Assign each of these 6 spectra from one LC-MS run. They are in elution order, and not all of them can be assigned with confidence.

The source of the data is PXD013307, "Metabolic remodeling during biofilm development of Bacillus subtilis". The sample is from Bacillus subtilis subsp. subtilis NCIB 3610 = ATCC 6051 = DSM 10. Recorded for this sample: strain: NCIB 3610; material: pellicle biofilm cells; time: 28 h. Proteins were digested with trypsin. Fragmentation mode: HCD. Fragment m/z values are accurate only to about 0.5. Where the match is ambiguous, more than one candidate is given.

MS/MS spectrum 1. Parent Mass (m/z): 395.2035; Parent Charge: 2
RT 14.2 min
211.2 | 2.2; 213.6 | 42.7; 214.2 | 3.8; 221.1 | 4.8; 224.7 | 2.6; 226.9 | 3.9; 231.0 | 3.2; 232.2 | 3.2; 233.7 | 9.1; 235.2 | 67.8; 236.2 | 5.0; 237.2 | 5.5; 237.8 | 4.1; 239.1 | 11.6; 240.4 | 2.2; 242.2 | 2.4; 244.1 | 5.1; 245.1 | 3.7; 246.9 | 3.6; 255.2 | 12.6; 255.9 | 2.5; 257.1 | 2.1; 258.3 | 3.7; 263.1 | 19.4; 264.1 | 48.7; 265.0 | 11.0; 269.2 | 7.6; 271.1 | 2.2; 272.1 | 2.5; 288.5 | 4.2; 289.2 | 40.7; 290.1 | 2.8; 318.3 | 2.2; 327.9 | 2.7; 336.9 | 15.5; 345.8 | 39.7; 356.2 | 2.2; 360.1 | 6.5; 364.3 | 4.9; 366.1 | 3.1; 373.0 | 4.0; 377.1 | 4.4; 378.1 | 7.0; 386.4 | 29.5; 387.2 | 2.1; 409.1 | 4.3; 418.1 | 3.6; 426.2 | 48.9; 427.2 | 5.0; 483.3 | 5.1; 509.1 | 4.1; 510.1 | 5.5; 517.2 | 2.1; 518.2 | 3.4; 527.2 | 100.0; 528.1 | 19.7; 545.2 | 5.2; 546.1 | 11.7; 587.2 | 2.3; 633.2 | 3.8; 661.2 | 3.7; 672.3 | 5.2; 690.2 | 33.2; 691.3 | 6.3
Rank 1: VYTHGGR (0.95)
Theoretical neutral mass: 788.3929 Da
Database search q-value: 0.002
From protein: Imidazole glycerol phosphate synthase subunit HisF (hisF, O34727)
Protein positions: 142-148
Peak assignments: {"213.6": "y4++", "232.2": "y2", "235.2": "a2", "255.2": "y5-H2O++", "263.1": "b2", "264.1": "y5++", "271.1": "y3-H2O", "272.1": "y3-NH3", "289.2": "y3", "336.9": "y6-H2O++", "345.8": "y6++", "364.3": "b3", "386.4": "prec-H2O++", "426.2": "y4", "427.2": "y4 iso1", "483.3": "b4-H2O", "527.2": "y5", "528.1": "y5 iso1", "672.3": "y6-H2O", "690.2": "y6", "691.3": "y6 iso1"}

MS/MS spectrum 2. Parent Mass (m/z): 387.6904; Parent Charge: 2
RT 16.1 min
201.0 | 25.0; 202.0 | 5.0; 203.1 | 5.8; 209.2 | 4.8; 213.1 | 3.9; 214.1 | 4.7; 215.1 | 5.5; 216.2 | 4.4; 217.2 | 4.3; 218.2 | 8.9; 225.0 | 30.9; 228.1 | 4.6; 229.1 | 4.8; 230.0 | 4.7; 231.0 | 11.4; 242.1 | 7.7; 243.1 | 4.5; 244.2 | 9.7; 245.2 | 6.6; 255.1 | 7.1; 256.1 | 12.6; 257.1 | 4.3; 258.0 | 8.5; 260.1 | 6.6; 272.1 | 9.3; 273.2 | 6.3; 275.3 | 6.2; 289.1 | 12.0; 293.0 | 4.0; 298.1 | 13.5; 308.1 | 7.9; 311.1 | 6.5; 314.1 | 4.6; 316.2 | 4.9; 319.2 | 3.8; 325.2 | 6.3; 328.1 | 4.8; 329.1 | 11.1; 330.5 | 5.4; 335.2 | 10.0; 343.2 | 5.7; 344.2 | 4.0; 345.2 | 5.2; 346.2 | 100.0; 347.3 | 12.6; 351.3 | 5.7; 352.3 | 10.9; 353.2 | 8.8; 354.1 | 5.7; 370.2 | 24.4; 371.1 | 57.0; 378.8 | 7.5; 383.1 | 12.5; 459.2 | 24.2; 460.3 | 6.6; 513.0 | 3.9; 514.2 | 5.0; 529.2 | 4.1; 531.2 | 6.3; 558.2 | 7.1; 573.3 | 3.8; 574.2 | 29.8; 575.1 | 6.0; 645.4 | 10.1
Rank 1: EADIGNR (0.90)
Theoretical neutral mass: 773.3668 Da
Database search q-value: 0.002
From protein: Polyketide synthase PksR (pksR, O31784)
Protein positions: 1090-1096
Peak assignments: {"201.0": "b2", "289.1": "y2", "298.1": "b3-H2O", "316.2": "b3", "329.1": "y3-NH3", "346.2": "y3", "459.2": "y4", "460.3": "y4 iso1", "574.2": "y5", "575.1": "y5 iso1", "645.4": "y6"}

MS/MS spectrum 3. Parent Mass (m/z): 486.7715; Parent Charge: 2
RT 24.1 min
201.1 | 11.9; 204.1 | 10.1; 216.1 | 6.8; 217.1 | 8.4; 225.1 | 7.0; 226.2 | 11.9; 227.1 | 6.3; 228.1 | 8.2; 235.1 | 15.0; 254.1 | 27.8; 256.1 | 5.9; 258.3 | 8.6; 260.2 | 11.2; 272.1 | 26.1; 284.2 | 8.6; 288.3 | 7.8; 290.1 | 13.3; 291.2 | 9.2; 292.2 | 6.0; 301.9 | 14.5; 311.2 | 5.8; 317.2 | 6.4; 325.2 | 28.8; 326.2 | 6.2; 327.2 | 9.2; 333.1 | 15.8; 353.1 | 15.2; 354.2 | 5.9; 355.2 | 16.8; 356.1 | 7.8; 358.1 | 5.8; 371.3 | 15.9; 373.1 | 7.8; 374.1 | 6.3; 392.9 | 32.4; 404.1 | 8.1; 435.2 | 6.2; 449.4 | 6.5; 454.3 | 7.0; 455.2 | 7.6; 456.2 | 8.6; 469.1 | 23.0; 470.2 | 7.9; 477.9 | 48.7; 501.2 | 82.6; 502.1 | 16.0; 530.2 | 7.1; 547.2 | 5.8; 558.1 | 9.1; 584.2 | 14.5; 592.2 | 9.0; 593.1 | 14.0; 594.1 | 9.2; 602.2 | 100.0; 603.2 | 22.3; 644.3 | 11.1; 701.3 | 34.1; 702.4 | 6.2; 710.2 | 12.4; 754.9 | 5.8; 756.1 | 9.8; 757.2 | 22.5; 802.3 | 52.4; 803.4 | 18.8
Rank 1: GLTVTPAGEK (0.95)
Theoretical neutral mass: 971.5288 Da
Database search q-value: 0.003
From protein: Uncharacterized HTH-type transcriptional regulator YkuM (ykuM, O34827)
Protein positions: 54-63
Peak assignments: {"254.1": "b3-H2O", "272.1": "b3", "333.1": "y3", "353.1": "b4-H2O", "371.3": "b4", "392.9": "y8-H2O++", "404.1": "y4", "454.3": "b5-H2O", "477.9": "prec-H2O++", "501.2": "y5", "502.1": "y5 iso1", "584.2": "y6-H2O", "602.2": "y6", "603.2": "y6 iso1", "701.3": "y7", "702.4": "y7 iso1", "802.3": "y8", "803.4": "y8 iso1"}

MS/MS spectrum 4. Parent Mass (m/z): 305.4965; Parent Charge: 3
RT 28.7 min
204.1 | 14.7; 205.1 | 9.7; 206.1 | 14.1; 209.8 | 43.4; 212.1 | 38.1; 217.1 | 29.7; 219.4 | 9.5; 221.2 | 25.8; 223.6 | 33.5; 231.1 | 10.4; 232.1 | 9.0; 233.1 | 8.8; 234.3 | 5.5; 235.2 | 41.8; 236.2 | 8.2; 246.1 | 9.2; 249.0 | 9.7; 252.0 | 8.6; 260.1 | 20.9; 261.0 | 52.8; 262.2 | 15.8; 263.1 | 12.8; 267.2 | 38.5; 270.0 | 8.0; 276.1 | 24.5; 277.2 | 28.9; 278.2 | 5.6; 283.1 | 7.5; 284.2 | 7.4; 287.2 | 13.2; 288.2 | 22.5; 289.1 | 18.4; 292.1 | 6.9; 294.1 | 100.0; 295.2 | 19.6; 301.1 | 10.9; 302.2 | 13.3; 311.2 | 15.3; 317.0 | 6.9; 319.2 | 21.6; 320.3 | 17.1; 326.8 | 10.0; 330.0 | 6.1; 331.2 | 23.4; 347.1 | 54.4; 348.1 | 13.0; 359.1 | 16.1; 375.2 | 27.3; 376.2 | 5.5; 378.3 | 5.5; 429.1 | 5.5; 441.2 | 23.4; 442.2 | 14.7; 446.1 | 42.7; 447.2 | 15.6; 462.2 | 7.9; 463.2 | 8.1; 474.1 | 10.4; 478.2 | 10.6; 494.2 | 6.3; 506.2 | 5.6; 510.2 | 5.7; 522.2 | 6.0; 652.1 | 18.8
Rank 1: unidentified

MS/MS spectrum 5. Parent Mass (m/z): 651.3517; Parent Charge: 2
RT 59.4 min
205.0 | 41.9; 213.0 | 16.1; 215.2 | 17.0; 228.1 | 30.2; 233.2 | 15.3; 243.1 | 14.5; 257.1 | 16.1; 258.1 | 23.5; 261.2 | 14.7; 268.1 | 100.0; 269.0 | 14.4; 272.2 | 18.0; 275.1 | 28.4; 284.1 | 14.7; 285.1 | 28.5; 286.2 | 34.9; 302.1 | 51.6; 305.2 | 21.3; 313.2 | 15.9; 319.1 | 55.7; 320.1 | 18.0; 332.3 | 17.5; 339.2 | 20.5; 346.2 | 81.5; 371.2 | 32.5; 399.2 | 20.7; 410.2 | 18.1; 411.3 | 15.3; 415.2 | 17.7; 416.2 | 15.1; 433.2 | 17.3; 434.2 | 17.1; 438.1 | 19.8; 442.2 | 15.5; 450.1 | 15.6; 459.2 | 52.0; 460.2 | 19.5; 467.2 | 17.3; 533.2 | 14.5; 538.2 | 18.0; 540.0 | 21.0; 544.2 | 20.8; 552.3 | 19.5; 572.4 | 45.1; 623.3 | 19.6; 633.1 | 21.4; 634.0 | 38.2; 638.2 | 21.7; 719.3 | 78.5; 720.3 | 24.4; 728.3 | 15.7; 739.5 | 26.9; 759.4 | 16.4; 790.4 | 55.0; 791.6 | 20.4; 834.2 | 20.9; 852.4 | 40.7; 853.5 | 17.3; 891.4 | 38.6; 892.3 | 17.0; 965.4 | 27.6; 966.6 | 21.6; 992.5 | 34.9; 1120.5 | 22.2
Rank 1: none found

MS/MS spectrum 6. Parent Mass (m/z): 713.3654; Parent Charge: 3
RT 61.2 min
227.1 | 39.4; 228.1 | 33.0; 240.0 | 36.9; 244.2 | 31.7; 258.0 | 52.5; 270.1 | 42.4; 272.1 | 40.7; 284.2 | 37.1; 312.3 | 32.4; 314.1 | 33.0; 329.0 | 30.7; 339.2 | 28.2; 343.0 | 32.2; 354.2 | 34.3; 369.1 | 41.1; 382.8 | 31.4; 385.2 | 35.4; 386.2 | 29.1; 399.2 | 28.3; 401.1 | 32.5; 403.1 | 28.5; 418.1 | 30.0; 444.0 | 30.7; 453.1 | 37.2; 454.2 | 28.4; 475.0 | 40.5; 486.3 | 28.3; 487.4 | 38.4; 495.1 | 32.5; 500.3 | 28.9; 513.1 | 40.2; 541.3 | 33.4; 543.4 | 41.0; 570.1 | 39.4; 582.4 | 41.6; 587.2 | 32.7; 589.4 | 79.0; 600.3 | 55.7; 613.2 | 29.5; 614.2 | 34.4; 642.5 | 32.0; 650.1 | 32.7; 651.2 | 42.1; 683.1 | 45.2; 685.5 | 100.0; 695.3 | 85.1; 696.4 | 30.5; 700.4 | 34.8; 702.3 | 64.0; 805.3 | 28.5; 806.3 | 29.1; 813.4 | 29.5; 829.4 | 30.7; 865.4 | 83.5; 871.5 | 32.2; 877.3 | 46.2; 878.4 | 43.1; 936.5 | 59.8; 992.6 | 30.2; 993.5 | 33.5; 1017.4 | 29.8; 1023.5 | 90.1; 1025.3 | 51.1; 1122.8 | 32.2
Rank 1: unassigned